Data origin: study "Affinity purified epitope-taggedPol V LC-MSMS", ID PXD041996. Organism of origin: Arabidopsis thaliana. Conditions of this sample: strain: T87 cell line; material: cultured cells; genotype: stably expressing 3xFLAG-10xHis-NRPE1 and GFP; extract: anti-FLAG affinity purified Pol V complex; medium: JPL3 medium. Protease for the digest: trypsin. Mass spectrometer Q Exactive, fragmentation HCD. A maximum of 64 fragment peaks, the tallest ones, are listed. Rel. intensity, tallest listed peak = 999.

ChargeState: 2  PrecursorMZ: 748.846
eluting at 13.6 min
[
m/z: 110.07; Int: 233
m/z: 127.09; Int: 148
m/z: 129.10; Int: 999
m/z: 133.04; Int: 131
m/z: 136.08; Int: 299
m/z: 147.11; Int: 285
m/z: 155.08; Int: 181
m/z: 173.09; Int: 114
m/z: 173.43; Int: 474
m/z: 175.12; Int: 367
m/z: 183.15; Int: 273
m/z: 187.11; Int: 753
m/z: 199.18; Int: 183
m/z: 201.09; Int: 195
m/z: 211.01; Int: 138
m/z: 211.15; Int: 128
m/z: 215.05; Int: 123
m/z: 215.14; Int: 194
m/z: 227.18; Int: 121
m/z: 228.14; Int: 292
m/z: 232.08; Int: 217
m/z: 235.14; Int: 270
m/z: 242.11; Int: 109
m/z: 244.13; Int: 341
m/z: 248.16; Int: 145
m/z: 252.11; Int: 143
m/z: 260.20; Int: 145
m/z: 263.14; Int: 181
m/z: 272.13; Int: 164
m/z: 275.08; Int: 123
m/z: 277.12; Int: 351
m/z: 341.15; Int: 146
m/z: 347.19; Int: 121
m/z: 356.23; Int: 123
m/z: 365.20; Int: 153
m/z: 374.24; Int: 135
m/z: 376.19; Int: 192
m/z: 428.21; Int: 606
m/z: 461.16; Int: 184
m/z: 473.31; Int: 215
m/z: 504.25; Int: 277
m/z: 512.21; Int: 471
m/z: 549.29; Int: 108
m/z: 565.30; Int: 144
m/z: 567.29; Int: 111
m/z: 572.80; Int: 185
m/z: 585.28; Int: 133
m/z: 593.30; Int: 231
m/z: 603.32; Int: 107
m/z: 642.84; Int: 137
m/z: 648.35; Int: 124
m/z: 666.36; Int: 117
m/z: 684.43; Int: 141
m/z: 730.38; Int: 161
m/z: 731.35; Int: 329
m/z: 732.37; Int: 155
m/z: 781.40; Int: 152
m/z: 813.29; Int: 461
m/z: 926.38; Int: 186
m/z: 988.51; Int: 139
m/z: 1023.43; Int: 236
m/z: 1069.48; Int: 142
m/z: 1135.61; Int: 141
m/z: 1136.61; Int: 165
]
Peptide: HNITTVDC[Carbamidomethyl]QPSGPA (99%)
Molecular formula: C61H97N19O23S
Share of listed intensity explained: 22%
Cleavages seen: 7 of 13
Stretches of unproven order: H1-N2, D7-Q9, P10-S11, P13-A14
Peak labels: 110.07 -> imm(H), 133.04 -> imm(C(cam)), 187.11 -> y2, 242.11 -> int. PSG, 244.13 -> y3, 252.11 -> b2, 347.19 -> b3-18, 365.20 -> b3, 428.21 -> y5, 549.29 -> b5-18, 567.29 -> b5, 648.35 -> b6-18, 666.36 -> b6, 1069.48 -> b9